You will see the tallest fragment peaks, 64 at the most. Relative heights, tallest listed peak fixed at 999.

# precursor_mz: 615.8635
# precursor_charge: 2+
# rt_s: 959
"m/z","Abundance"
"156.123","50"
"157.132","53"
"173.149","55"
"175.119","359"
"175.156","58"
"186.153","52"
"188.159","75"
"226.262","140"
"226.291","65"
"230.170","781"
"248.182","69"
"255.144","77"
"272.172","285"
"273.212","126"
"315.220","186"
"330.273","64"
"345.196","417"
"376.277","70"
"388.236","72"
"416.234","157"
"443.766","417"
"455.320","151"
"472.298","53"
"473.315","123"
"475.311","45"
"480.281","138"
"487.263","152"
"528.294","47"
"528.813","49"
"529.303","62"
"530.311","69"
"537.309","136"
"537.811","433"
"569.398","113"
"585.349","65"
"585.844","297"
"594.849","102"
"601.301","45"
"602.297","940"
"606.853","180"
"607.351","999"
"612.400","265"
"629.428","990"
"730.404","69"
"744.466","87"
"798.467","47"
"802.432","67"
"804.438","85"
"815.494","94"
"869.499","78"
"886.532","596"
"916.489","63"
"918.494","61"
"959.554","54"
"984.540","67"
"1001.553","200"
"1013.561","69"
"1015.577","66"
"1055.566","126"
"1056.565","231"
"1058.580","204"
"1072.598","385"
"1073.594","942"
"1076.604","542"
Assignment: (tmt)-DAADK(tmt)PR
Match confidence: secure
Mods: a TMT 6/10/11-plex tag on the N-terminus and a TMT 6/10/11-plex tag on K5
Chemical formula: C47[13C]8H93N13[15N]2O16
Theoretical neutral mass: 1229.7134 Da
Matched intensity: 54%
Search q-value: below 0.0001
Observed mass: 1229.712 Da
Order not shown by the fragments: A3-D4
Ion assignments: y1 at 175.119, whole tag at 230.170, y2-NH3 at 255.144, y2 at 272.172, b1 at 345.196, a2 at 388.236, b2 at 416.234, y6²⁺ at 443.766, int(K(tmt)P) at 455.320, b5²⁺ at 480.281, b6²⁺ at 528.813, b4 at 602.297, precursor-H2O²⁺ at 606.853, precursor-NH3²⁺ at 607.351, y3-NH3 at 612.400, y3 at 629.428, y5-NH3 at 798.467, y5 at 815.494, y6-NH3 at 869.499, y6 at 886.532, b5 at 959.554

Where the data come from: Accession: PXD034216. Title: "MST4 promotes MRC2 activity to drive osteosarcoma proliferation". The analysed material came from Homo sapiens. Sample conditions: strain: SaOS-2; material: osteosarcoma cells; tmt mix: MST4 overexpression and empty vector control, three replicates each. Digestion protease: trypsin. Acquisition details: instrument Orbitrap Fusion, fragmentation HCD.